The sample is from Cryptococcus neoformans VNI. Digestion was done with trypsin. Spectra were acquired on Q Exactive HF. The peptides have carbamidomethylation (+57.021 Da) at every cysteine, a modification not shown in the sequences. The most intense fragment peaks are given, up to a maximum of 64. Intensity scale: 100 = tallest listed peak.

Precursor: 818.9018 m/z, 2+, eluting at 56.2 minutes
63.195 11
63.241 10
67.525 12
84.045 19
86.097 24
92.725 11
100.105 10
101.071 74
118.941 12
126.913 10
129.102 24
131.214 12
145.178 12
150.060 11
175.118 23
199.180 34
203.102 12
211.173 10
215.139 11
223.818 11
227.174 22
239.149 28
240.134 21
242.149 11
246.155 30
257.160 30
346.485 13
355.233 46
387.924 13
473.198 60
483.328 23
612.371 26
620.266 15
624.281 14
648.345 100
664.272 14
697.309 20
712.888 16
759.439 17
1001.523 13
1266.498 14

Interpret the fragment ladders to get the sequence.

Precursor at m/z 818.9018 and 2+, hence neutral mass 1635.789 Da.

Here is the y series, read from the C-terminus and starting from water plus a proton (19.018):
y1 175.118: +156.100 = R
y2 246.155: +71.037 = A
y 664.272: +418.117 = unidentified residues
Between the last y ion and the whole peptide (MH+): 972.52 = unidentified residues

b series, read from the N-terminus, starting from a proton (1.007):
b2 227.174: +226.167 = tentatively L/I + L/I
b3 355.233: +128.059 = Q
b4 483.328: +128.095 = K
b5 612.371: +129.043 = E
b6 759.439: +147.068 = F

The complement of y 664.272 lies 214.09 from b 759.439: a gap, perhaps D + V

Sequence with mass gaps: (226.167 Da)QKEF(214.09 Da)(418.117 Da)AR.

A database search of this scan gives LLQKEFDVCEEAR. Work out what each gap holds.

226.167 Da is LL, whose residues add up to 226.168.
214.09 Da is DV, whose residues add up to 214.095.
418.117 Da is C[Carbamidomethyl]EE, whose residues add up to 418.116.
Whole peptide: calculated 1635.793 Da, measured 1635.789.

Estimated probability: 99%
Fragment matches: 175.118 (y1); 246.155 (y2); 664.272 (y5); 227.174 (b2); 355.233 (b3); 483.328 (b4); 612.371 (b5); 759.439 (b6); 697.309 (y11-NH3++); 199.180 (a2); 84.045 (imm. E-H2O); 86.097 (imm. L/I); 101.071 (imm. Q)